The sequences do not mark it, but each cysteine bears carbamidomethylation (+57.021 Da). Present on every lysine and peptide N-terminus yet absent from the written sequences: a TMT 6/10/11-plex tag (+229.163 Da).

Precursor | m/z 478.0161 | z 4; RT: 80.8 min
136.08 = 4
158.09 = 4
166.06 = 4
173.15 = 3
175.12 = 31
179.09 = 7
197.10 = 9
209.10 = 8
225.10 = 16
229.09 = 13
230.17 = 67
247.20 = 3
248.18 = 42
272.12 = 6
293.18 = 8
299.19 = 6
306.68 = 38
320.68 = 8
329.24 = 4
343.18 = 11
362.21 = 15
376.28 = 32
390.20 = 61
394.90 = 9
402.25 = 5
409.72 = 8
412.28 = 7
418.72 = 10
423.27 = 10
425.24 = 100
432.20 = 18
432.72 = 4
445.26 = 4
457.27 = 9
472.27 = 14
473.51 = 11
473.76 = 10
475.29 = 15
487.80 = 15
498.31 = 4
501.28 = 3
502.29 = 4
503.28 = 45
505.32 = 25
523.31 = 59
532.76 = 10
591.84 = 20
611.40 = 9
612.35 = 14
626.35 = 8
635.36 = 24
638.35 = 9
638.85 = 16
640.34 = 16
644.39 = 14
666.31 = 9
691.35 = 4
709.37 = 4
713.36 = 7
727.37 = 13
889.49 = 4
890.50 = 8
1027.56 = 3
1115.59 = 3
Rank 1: CLHSHAEALREK, 0.99
PTMs: only the fixed ones
Formula: C76[13C]8H139N23[15N]2O23S
Share of listed intensity explained: 56%
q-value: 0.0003
Protein: Stabilin-1 (STAB1, Q9NY15)
Protein's organism: Homo sapiens
Neutral mass: 1908.035 Da
Ion assignments: 197.10 int HS-CO, 209.10 int HA, 225.10 int HS, 230.17 cleaved tag, 272.12 int AEA, 320.68 b3++, 362.21 a1, 376.28 y1, 390.20 b1, 394.90 y8+++, 423.27 y5++, 432.72 b5++, 473.51 precursor-H2O++++, 473.76 precursor-NH3++++, 475.29 a2, 487.80 y6++, 503.28 b2, 505.32 y2, 523.31 y7++, 532.76 b7++, 591.84 y8++, 612.35 a3, 626.35 y9-H2O++, 635.36 y9++, 640.34 b3, 644.39 y3-NH3, 709.37 b4-H2O, 727.37 b4

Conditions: This one is from Homo sapiens. The sample: material: lung tissue; clinical group: never-smoker lung adenocarcinoma without EGFR or ALK alteration; extract: tryptic peptides, high-pH reversed-phase fraction, global proteome; fraction: 18. Protease: trypsin. Fragmentation was carried out by HCD, with Q Exactive as the instrument.